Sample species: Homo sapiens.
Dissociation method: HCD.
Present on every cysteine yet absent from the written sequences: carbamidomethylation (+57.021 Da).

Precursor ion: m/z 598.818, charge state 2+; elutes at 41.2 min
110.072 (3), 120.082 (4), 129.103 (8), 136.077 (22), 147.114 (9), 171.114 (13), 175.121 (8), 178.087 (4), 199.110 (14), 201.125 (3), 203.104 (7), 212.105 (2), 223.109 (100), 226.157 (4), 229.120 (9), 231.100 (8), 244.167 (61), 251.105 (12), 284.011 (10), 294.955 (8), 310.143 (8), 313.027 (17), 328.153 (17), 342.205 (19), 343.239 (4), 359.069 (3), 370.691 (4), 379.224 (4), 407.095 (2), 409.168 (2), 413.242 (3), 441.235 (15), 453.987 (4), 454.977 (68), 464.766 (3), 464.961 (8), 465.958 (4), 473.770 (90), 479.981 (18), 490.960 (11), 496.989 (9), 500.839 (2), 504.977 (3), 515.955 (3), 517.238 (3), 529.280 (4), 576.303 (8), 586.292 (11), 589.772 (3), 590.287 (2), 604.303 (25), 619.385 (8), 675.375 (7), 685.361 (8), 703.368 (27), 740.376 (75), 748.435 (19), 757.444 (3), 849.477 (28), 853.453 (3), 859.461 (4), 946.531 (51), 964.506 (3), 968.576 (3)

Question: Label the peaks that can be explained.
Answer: y1-H2O 129.103; imm(Y) 136.077; y1 147.114; int PT-CO 171.114; int PT 199.110; int TE-CO 203.104; a2 223.109; y2-H2O 226.157; int TE 231.100; y2 244.167; b2 251.105; int PTE-H2O 310.143; int PTE 328.153; y3 343.239; int PTEL 441.235; y8-H2O²⁺ 464.766; y8²⁺ 473.770; int PTELY 604.303; y5 619.385; int PTELYV 703.368; y6 748.435; y7 849.477; y8 946.531

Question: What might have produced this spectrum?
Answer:
* SYPTELYVPK (confidence 0.99)

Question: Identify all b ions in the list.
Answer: b2.

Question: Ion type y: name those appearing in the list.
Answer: y1, y2, y3, y5, y6, y7 and y8.

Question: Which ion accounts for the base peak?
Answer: The peak at m/z 223.109 belongs to a2, i.e. the first 2 residues (SY), charge 1+, minus CO.

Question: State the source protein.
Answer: Phosphatidylinositol-3-phosphate phosphatase MTMR7 (MTMR7, Q9Y216), residues 160 to 169.